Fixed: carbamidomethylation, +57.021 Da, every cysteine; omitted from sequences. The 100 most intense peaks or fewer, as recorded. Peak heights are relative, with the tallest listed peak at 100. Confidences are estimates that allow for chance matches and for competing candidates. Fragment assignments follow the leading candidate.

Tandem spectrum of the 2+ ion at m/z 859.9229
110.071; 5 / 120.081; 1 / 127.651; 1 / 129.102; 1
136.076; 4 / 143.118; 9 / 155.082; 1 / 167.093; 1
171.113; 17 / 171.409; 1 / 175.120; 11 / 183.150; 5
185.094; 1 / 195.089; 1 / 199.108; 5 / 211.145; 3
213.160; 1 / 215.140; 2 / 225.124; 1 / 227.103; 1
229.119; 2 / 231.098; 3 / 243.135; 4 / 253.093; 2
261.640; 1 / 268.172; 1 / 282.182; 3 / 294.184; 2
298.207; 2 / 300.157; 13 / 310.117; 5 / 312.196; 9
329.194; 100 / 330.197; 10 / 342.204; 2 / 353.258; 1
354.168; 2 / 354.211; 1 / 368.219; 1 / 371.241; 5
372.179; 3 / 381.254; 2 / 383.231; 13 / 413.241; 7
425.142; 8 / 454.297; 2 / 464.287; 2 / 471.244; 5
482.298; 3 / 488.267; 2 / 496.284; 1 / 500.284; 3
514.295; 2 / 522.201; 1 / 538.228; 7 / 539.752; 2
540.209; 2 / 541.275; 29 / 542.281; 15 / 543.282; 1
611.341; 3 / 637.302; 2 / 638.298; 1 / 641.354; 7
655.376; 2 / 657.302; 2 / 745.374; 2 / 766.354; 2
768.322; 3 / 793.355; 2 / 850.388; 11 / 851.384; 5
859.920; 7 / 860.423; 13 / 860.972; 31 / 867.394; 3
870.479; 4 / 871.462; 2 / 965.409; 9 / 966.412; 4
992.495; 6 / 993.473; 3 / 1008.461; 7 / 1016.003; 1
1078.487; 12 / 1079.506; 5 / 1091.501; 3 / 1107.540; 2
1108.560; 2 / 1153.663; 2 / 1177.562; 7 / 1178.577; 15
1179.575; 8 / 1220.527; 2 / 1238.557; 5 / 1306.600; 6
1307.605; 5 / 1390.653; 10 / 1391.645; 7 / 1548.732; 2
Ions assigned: 175.120 (y1), 329.194 (y3), 541.275 (y5), 793.355 (y7), 850.388 (y8), 965.409 (y9), 1078.487 (y10), 539.752 (y10(2+)), 1177.562 (y11), 1306.600 (y12), 1548.732 (y14), 171.113 (b2), 300.157 (b3), 413.241 (b4), 641.354 (b6), 1178.577 (b11), 1390.653 (b13), 766.354 (y14-NH3(2+)), 143.118 (a2), 859.920 (precursor(2+)), 155.082 (int. PG), 167.093 (int. GH-CO), 195.089 (int. GH), 213.160 (int. VL), 215.140 (int. EL-CO), 225.124 (int. EL-H2O), 229.119 (int. VE), 243.135 (int. EL), 253.093 (int. HD), 310.117 (int. DGH), 342.204 (int. VEL), 354.168 (int. ELE-H2O), 372.179 (int. ELE), 425.142 (int. DGHD), 471.244 (int. VELE), 110.071 (imm H), 330.197 (y3 iso1), 542.281 (y5 iso1), 543.282 (y5 iso2), 851.384 (y8 iso1), 860.423 (precursor(2+) iso1), 966.412 (y9 iso1), 1179.575 (b11 iso1), 1307.605 (y12 iso1), 1391.645 (b13 iso1)
Rank 1: AVELEVLDGHDPDPGR, very strong
Mods: none; Chemical formula: C73H115N21O27; Calculated mass: 1717.8271 Da; Precursor error: +2.4 ppm; Backbone bonds with an ion: 11 of 15; Order not shown by the fragments: A1-V2, H10-D11, P12-D13, P14-G15

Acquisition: The biological source of the sample is Homo sapiens. Peptide fragmentation: HCD.